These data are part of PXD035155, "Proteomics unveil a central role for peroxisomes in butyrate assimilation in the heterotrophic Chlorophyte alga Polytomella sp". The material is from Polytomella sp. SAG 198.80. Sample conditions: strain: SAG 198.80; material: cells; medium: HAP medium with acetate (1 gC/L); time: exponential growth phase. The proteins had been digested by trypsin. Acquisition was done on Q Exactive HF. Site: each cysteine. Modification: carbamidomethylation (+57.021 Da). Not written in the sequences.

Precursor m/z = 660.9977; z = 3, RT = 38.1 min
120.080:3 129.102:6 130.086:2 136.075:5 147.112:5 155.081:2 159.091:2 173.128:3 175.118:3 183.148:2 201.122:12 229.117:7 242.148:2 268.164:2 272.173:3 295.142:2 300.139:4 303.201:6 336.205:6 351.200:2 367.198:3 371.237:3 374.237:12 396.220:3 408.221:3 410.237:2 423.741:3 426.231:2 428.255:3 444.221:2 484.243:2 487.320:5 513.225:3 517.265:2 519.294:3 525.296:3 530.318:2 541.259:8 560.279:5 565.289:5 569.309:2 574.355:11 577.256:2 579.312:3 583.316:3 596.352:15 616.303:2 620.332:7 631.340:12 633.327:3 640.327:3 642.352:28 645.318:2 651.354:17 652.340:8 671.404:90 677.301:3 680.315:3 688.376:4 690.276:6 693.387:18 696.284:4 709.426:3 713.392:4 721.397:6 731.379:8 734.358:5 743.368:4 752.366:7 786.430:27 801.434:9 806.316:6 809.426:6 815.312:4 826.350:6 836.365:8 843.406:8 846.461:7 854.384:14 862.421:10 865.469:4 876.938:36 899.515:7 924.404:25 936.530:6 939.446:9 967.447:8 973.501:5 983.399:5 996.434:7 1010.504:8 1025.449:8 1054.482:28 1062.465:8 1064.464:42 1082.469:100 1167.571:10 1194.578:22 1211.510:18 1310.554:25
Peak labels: 147.112 = y1 | 303.201 = y3 | 374.237 = y4 | 487.320 = y5 | 574.355 = y6 | 671.404 = y7 | 336.205 = y7++ | 786.430 = y8 | 899.515 = y9 | 876.938 = y17++ | 229.117 = b2 | 924.404 = b8 | 1082.469 = b10 | 129.102 = y1-H2O | 130.086 = y1-NH3 | 734.358 = y14-H2O++ | 1064.464 = b10-H2O | 201.122 = a2 | 1054.482 = a10 | 155.081 = internal GP | 242.148 = internal LQ | 268.164 = internal GPL | 396.220 = internal GPLQ | 426.231 = internal PSIAG | 525.296 = internal PSIAGV | 136.075 = Imm-Y
Call: VEGPLQYDASIDPSIAGVK with a sodium ion in place of a proton (+21.982 Da) (unlocalised)
How sure: 0.90
Alternatives: -
From protein: Phosphate acetyltransferase (PPAR00522_LOCUS16379, A0A7S0VCB8) | Position in protein: 485-503